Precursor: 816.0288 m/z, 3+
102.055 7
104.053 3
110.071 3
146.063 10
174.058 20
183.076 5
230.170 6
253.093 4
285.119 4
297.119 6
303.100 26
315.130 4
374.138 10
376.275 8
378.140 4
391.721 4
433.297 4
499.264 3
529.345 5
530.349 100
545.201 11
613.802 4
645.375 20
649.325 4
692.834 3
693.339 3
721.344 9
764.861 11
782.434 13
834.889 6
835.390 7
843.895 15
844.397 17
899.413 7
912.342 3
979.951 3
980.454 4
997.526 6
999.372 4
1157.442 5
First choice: [+42.0106]-MEANGSQGTSGSANDSQHDPGK[+229.1629]
Match probability: 99%
Modifications: acetylation on the N-terminus and a TMT 6/10/11-plex tag on K22
Theoretical neutral mass: 2445.0665 Da
Mass error: -0.8 ppm
Matched intensity: 93%
Backbone bonds with an ion: 17 of 21
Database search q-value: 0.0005
From protein: RNA-binding protein Musashi homolog 2 (MSI2, Q96DH6)
Observed mass: 2445.065 Da
Fragment assignments:
- 102.055: imm(E)
- 104.053: imm(M)
- 110.071: imm(H)
- 146.063: a1
- 174.058: b1
- 230.170: tag ion
- 253.093: int. HD
- 297.119: int. EAN-H2O
- 303.100: b2
- 315.130: int. EAN
- 374.138: b3
- 376.275: y1
- 391.721: y5(2+)
- 433.297: y2
- 499.264: y7(2+)
- 530.349: y3
- 545.201: b5
- 613.802: y9(2+)
- 645.375: y4
- 649.325: y10(2+)
- 692.834: y11(2+)
- 693.339: y11(2+) M+1
- 721.344: y12(2+)
- 764.861: y13(2+)
- 782.434: y5
- 834.889: y15-H2O(2+)
- 835.390: y15-NH3(2+)
- 843.895: y15(2+)
- 844.397: y15(2+) M+1
- 899.413: y16-NH3(2+)
- 979.951: y18(2+)
- 980.454: y18(2+) M+1
- 997.526: y7

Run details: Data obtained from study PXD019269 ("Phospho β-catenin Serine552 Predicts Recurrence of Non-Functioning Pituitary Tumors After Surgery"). Sample: Homo sapiens. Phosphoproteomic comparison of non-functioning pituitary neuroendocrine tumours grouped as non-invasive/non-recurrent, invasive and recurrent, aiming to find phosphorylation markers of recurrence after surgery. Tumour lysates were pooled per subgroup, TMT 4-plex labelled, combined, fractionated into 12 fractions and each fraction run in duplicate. Conditions of this sample: material: pituitary tumour tissue; clinical group: non-functioning pituitary tumour; extract: TiO2 phosphopeptide enrichment; tmt channels: non-invasive/non-recurrent (126), invasive (127, 129), recurrent (130); fraction: bRPLC fraction 12. Proteins were cut into peptides with trypsin. Fragmentation by HCD; spectra measured on LTQ Orbitrap.